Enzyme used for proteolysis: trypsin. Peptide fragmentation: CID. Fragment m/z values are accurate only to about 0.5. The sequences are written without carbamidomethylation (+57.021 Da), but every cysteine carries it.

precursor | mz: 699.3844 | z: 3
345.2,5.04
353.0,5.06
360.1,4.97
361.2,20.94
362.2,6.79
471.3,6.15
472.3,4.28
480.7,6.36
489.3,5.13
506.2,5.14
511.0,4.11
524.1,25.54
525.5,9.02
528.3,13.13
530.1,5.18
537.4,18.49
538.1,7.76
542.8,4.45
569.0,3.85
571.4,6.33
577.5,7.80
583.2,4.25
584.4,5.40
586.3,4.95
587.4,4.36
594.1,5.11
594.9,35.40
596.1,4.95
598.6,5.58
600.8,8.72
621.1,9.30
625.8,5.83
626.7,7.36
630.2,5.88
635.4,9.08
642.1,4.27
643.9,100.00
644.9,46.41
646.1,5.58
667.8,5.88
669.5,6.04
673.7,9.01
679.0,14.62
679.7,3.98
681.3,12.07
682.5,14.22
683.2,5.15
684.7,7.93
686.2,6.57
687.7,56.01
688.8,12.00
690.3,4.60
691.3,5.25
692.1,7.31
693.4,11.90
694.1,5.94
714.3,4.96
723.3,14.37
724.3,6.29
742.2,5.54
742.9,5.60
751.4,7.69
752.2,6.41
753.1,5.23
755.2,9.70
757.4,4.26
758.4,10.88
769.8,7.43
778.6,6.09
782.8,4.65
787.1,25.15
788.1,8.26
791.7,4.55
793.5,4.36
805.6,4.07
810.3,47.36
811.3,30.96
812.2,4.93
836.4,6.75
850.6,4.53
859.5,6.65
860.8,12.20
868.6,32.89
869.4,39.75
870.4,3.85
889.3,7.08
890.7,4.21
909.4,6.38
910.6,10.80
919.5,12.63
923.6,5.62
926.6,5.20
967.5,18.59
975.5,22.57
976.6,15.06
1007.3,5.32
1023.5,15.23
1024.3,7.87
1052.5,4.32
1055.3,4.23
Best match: LRDPYITTLNVSQAYTLK
Confidence: 0.99
Modifications: none; Molecular formula: C95H154N24O29; Theoretical neutral mass: 2095.1314 Da; Matched intensity: 43%; Neutral mass: 2095.131 Da
Peak assignments:
361.2  y3+
524.1  y4+
723.3  y6+
810.3  y7+
909.4  y8+
1023.5  y9+
758.4  b6+
537.4  b9++
643.9  b11++
687.7  b12++
787.1  b14++
868.6  b15++
919.5  b16++
975.5  b17++
528.3  b9-H2O++
693.4  prec-H2O+++
724.3  y6+ isotope
811.3  y7+ isotope
1024.3  y9+ isotope